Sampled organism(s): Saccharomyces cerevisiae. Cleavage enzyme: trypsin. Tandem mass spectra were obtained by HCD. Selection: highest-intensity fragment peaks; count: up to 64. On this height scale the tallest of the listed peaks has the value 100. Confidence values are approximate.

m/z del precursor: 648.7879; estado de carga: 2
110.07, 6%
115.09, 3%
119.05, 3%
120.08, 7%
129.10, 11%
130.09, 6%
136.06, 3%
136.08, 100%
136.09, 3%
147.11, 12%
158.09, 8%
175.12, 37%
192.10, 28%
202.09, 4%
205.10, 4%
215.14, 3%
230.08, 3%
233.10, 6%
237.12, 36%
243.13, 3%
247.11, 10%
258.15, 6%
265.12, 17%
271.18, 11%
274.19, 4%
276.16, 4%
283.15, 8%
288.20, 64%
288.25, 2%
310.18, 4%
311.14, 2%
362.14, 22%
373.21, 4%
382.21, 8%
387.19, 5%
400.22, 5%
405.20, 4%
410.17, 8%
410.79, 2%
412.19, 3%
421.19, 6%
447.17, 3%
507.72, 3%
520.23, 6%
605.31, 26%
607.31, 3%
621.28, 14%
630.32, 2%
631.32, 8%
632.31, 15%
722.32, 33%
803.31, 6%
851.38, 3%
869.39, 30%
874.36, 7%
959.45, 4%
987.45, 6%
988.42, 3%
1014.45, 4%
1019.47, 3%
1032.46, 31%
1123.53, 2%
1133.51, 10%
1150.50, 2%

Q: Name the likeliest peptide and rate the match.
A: YTYFTTDEEK
Estimated confidence: 99%
Lower-ranked matches: nothing close

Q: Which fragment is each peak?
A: imm. F at 120.08 | y1-H2O at 129.10 | y1-NH3 at 130.09 | imm. Y at 136.08 | y1 at 147.11 | a2 at 237.12 | b2-H2O at 247.11 | y2-H2O at 258.15 | b2 at 265.12 | y2 at 276.16 | y5++ at 311.14 | y3-H2O at 387.19 | y3 at 405.20 | b3-H2O at 410.17 | TYF internal at 412.19 | y8-H2O++ at 507.72 | y4 at 520.23 | y5 at 621.28 | y6 at 722.32 | y7-H2O at 851.38 | y7 at 869.39 | b7-H2O at 874.36 | y8-H2O at 1014.45 | y8 at 1032.46 | y9 at 1133.51

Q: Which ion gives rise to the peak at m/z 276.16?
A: The ion y2 gives the peak at m/z 276.16; it corresponds to the last 2 residues (EK), charge 1+.